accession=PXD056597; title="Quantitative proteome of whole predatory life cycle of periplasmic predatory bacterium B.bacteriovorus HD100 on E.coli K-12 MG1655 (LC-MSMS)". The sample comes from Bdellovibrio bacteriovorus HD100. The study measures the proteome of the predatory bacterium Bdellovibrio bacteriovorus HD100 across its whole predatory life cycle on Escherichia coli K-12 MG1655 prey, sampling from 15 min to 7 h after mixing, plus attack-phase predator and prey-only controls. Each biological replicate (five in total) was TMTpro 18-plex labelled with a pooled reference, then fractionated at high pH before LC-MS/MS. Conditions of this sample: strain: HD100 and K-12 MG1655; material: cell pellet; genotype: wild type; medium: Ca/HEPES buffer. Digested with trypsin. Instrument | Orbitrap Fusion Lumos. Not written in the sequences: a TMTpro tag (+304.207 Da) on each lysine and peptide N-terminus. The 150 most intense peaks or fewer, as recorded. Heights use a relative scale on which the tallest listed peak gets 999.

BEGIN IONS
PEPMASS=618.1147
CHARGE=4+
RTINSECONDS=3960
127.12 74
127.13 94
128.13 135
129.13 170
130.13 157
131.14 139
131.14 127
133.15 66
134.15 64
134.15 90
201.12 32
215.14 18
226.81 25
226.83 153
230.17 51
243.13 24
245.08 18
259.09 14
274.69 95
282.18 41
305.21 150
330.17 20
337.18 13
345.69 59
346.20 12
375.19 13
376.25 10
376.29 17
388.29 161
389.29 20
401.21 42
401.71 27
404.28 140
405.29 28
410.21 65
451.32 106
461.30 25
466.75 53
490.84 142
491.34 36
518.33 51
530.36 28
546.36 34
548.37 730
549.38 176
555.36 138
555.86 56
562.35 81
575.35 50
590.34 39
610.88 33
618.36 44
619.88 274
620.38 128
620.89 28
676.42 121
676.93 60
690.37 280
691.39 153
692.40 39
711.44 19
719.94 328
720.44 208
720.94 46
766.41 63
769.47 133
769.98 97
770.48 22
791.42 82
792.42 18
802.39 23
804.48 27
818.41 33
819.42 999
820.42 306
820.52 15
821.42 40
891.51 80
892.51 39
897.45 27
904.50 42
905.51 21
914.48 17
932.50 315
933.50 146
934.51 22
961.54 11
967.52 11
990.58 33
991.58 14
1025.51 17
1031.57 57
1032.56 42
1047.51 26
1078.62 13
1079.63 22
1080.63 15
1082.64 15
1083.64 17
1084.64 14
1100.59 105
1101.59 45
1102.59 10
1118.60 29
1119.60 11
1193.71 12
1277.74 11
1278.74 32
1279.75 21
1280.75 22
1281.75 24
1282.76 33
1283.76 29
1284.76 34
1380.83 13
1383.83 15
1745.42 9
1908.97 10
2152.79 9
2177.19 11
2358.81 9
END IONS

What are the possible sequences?
VNGDEIVSIEEKPK, probability 99%

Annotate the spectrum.
tag reporter	127.12
tag reporter	127.13
tag reporter	128.13
tag reporter	129.13
tag reporter	130.13
tag reporter	131.14
tag reporter	131.14
tag reporter	133.15
tag reporter	134.15
tag reporter	134.15
int. SI	201.12
int. EI-CO	215.14
int. EI	243.13
int. DE	245.08
int. EE	259.09
y2^2	274.69
intact tag	305.21
int. SIE	330.17
a1	376.29
b1	404.28
b1+i	405.29
y1	451.32
y3^2	490.84
y3^2+i	491.34
b2	518.33
y2-H2O	530.36
y4-H2O^2	546.36
y2	548.37
y2+i	549.38
y4^2	555.36
y4^2+i	555.86
int. EK	562.35
b3	575.35
y5-H2O^2	610.88
y5^2	619.88
y5^2+i	620.38
y5^2+2i	620.89
y6^2	676.42
y6^2+i	676.93
b4	690.37
y7^2	719.94
y7^2+i	720.44
y7^2+2i	720.94
y8^2	769.47
y8^2+i	769.98
y8^2+2i	770.48
a5	791.42
a5+i	792.42
b5-NH3	802.39
int. IEEK	804.48
b5	819.42
b5+i	820.42
b5+2i	821.42
a6	904.50
a6+i	905.51
b6-H2O	914.48
b6	932.50
b6+i	933.50
b6+2i	934.51
b12^2	961.54
b7	1031.57
b7+i	1032.56
b8-H2O	1100.59
b8-H2O+i	1101.59
b8-H2O+2i	1102.59
b8	1118.60
b8+i	1119.60